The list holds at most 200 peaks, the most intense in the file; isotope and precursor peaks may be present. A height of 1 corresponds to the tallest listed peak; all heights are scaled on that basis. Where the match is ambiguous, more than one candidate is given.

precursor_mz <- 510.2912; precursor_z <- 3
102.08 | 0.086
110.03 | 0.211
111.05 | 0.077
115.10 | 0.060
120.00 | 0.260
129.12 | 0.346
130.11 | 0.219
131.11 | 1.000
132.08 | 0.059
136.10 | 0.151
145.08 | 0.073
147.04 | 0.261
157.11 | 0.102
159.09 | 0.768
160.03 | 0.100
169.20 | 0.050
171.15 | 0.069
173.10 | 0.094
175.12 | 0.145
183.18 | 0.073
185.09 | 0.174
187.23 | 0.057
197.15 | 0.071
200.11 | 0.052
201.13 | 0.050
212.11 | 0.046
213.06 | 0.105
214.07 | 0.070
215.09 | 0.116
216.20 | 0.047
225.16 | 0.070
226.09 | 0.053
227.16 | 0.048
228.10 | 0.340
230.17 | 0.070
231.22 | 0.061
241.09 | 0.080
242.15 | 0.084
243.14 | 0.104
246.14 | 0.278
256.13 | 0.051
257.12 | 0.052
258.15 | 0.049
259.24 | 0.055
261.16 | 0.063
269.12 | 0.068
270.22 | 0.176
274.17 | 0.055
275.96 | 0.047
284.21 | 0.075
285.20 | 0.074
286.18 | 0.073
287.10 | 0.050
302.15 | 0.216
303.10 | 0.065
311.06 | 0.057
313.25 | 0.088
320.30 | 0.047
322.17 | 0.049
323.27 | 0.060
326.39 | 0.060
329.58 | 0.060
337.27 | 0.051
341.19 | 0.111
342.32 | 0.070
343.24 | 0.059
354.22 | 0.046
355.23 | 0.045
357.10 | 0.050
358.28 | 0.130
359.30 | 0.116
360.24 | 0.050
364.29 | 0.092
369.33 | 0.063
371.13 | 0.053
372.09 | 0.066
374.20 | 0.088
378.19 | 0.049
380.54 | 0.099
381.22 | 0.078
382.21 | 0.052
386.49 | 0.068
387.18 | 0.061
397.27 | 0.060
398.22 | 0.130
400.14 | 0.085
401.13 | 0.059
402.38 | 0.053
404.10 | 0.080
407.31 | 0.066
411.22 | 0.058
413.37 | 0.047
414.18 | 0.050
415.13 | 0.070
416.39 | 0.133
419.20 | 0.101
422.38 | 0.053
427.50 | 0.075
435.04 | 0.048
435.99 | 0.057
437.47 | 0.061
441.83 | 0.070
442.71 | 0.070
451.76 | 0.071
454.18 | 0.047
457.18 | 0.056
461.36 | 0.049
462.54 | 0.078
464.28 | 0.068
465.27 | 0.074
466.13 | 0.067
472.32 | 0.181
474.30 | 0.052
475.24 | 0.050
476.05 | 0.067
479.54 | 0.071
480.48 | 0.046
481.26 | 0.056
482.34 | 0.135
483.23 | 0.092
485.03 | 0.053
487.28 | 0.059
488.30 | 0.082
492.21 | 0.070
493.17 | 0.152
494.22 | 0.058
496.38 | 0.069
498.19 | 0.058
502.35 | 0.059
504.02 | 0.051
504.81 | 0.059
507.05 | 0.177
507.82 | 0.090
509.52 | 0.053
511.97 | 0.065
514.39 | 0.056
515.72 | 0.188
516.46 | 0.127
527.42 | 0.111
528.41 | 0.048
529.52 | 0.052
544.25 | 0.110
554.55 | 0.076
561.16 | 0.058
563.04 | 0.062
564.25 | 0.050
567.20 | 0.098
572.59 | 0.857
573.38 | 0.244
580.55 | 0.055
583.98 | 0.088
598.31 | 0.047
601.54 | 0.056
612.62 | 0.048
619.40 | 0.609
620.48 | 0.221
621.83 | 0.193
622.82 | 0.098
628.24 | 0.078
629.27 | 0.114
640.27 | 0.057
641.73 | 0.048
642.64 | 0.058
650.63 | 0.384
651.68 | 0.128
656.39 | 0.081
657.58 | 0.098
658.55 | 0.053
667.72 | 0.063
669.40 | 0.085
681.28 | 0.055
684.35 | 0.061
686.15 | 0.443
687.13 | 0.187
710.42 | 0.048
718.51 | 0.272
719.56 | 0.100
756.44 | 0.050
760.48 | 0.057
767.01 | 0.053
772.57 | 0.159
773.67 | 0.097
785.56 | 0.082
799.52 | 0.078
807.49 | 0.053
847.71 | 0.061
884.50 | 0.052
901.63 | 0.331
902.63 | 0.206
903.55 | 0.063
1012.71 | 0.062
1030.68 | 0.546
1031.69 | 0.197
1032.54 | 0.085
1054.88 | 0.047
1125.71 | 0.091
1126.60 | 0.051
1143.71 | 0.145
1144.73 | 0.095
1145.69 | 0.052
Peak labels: a2 at 131.11, y10^2 at 572.59, b2 at 159.09, y9 at 1030.68, y13^2 at 686.15, y12^2 at 650.63, y1-H2O at 129.12, y2-H2O at 228.10, y8 at 901.63, y2 at 246.14, y1 at 147.04, y8 isotope at 902.63, y9 isotope at 1031.69, y11^2 at 621.83, y9^2 at 515.72, y7 at 772.57, b10^2 at 493.17, y10 at 1143.71, y4 at 416.39, y4-H2O at 398.22, y5 at 544.25, y6 at 657.58, y7 isotope at 773.67, y10 isotope at 1144.73, b12-H2O^2 at 583.98, b7 at 628.24, b3 at 230.17, y6 isotope at 658.55
Sequences that fit:
1. SAAGVIEEDLKAVVK (99%)
PTMs: none
Formula: C67H117N17O23
Mass error: +0.6 ppm
Matched intensity: 36%
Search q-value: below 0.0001
Protein match: Transmembrane protein (TGME49_269690, S8F4H5)
Neutral mass: 1527.852 Da
Stretches of unproven order: S1-A2, A12-V13

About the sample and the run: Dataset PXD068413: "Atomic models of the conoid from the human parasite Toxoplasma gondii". This one is from Toxoplasma gondii. Digestion was done with trypsin. Acquired on Orbitrap Eclipse. The fragment scans are low resolution (about ±0.5 m/z).